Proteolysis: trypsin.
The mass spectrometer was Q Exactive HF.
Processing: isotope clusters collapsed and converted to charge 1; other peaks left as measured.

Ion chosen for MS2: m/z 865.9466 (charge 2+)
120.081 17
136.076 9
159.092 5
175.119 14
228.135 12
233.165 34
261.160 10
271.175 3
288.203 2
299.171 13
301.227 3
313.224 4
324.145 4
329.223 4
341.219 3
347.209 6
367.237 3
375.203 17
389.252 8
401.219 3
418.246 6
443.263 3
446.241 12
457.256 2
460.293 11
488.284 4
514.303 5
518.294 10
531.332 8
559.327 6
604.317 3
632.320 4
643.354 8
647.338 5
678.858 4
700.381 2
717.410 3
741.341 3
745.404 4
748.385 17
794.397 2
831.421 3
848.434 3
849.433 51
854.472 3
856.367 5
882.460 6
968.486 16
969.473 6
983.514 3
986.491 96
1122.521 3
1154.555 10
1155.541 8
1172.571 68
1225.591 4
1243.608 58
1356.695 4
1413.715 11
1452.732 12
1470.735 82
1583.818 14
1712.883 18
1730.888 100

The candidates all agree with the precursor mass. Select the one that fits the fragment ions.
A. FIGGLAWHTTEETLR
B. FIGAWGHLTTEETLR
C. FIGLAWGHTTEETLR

Answer: A (FIGGLAWHTTEETLR).

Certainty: 99%
Interpreted peaks: 120.081 -> imm F; 159.092 -> imm W; 175.119 -> y1; 228.135 -> int. IGG; 233.165 -> a2; 261.160 -> b2; 271.175 -> y2-NH3; 288.203 -> y2; 299.171 -> int. GGLA; 324.145 -> int. WH; 341.219 -> int. IGGL; 347.209 -> a4; 375.203 -> b4; 389.252 -> y3; 460.293 -> a5; 488.284 -> b5; 518.294 -> y4; 531.332 -> a6; 559.327 -> b6; 647.338 -> y5; 717.410 -> a7; 745.404 -> b7; 748.385 -> y6; 831.421 -> y7-H2O; 849.433 -> y7; 854.472 -> a8; 882.460 -> b8; 968.486 -> y8-H2O; 969.473 -> y8-NH3; 983.514 -> b9; 986.491 -> y8; 1154.555 -> y9-H2O; 1155.541 -> y9-NH3; 1172.571 -> y9; 1225.591 -> y10-H2O; 1243.608 -> y10; 1356.695 -> y11; 1413.715 -> y12; 1452.732 -> y13-H2O; 1470.735 -> y13; 1583.818 -> y14; 1730.888 -> parent